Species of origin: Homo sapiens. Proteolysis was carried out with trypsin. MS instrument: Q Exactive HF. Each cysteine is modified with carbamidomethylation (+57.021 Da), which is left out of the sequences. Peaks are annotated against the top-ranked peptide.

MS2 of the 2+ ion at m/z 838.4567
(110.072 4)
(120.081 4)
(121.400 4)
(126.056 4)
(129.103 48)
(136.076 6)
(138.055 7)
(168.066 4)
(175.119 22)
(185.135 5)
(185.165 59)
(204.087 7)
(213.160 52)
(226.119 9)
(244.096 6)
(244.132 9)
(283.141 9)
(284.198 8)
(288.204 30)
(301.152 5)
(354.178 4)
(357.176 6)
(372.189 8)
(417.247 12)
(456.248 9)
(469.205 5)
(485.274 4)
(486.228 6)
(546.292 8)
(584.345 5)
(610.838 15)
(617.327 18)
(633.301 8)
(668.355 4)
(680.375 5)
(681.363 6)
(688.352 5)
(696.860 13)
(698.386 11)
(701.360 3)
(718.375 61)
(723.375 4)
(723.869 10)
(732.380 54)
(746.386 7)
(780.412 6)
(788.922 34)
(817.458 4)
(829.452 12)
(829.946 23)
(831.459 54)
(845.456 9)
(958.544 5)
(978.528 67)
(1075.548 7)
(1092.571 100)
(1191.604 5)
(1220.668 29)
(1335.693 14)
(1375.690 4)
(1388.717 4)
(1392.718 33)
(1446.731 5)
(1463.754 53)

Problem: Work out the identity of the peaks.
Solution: 120.08 -> imm F; 175.12 -> y1; 185.17 -> a2; 213.16 -> b2; 244.10 -> internal AGD; 244.13 -> internal DK; 284.20 -> b3; 288.20 -> y2; 301.15 -> internal GDK; 357.18 -> internal LAGD; 372.19 -> internal AGDK; 417.25 -> y3; 456.25 -> b5; 546.29 -> y4; 584.35 -> b6; 610.84 -> y10(2+); 617.33 -> y5; 668.36 -> y11(2+); 680.38 -> b7-18; 681.36 -> b7-17; 688.35 -> y12-17(2+); 696.86 -> y12(2+); 698.39 -> b7; 718.38 -> y6; 723.38 -> y13-18(2+); 723.87 -> y13-17(2+); 732.38 -> y13(2+); 780.41 -> y14-17(2+); 788.92 -> y14(2+); 817.46 -> a8; 829.45 -> precursor-18(2+); 829.95 -> precursor-17(2+); 831.46 -> y7; 845.46 -> b8; 958.54 -> b9; 978.53 -> y8; 1075.55 -> y9-17; 1092.57 -> y9; 1220.67 -> y10; 1335.69 -> y11; 1375.69 -> y12-17; 1388.72 -> b13; 1392.72 -> y12; 1446.73 -> y13-17; 1463.75 -> y13

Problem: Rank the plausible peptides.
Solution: VLAGDKNFITAEELR
ID confidence: near certain, 99%

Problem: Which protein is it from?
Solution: Alpha-actinin-4 (ACTN4, O43707), residues 854 to 868.